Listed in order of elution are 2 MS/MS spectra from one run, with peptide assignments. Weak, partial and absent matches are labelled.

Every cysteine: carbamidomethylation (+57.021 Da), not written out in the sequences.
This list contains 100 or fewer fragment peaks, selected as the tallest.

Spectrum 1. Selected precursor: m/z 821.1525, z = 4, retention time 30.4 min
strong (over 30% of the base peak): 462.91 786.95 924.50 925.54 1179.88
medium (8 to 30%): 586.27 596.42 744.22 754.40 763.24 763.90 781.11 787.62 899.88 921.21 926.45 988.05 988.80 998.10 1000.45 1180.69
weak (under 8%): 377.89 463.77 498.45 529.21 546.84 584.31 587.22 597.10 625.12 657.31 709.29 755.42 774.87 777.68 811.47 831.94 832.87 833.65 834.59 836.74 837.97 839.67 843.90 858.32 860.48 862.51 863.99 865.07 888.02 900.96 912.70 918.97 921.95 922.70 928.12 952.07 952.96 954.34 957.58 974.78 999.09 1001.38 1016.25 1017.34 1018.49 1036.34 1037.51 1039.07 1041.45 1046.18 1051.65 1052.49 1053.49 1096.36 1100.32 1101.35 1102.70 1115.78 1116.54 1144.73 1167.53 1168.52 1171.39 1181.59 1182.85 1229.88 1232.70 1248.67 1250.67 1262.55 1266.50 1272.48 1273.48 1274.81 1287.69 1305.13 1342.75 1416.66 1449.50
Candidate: AGERGLP(+15.99)GPP(+15.99)GAVGPAGKDGEAGAQGAP(+15.99)GPAGPAGER, 65%; AGERGLPGP(+15.99)P(+15.99)GAVGPAGKDGEAGAQGAP(+15.99)GPAGPAGER, 5%; none of these, 30%
The site of the modification is ambiguous.
Identified fragments for the leading candidate: y5 = 529.21 | y6 = 586.27 | y7 = 657.31 | y9 = 811.47 | y10 = 924.50 | y10++ = 462.91 | y12 = 1052.49 | b6 = 584.31 | b13++ = 596.42 | b14 = 1248.67 | b25+++ = 744.22 | b26+++ = 763.24 | b27++ = 1179.88 | b27+++ = 786.95 | y8 or b8 = 754.40 | y6 M+1 = 587.22 | y10 M+1 = 925.54

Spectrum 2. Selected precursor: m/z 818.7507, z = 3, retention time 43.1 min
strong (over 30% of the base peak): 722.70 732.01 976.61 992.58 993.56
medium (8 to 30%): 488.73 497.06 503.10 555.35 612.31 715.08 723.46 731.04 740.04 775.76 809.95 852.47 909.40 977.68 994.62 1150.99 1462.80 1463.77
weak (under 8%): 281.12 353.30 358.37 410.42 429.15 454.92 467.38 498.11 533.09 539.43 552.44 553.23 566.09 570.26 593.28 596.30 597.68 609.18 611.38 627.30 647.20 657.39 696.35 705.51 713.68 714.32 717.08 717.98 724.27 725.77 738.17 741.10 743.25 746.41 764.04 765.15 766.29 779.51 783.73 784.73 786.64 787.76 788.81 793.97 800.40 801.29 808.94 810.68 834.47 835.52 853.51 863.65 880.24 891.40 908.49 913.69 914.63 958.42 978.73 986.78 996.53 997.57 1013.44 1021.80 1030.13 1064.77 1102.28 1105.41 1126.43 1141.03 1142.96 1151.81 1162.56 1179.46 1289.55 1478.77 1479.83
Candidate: GPPGSAGSP(+15.99)GKDGLNGLP(+15.99)GPIGPP(+15.99)GPR, 35%; GPPGSAGSP(+15.99)GKDGLNGLPGPIGPP(+15.99)GP(+15.99)R, 10%; GPPGSAGSP(+15.99)GKDGLNGLPGPIGP(+15.99)P(+15.99)GPR, 10%; none of these, 45%
The site of the modification is ambiguous.
Identified fragments for the leading candidate: y5 = 539.43 | y6 = 596.30 | y10 = 976.61 | y10++ = 488.73 | y22++ = 1030.13 | y25++ = 1150.99 | b8 = 611.38 | b11 = 909.40 | b17 = 1478.77 | b17++ = 740.04 | b8-H2O = 593.28 | b11-H2O = 891.40 | b17-H2O++ = 731.04 | y10 M+1 = 977.68

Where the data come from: Source organism: Mus musculus. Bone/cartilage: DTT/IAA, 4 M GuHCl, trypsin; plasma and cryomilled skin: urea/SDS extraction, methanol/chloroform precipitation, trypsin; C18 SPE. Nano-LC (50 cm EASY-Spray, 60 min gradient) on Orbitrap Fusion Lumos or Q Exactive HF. Conditions of this sample: treatment: pulsed SILAC heavy lysine diet. Digestion enzyme: trypsin. Peptides were fragmented with CID. Fragment tolerance: 0.5 m/z.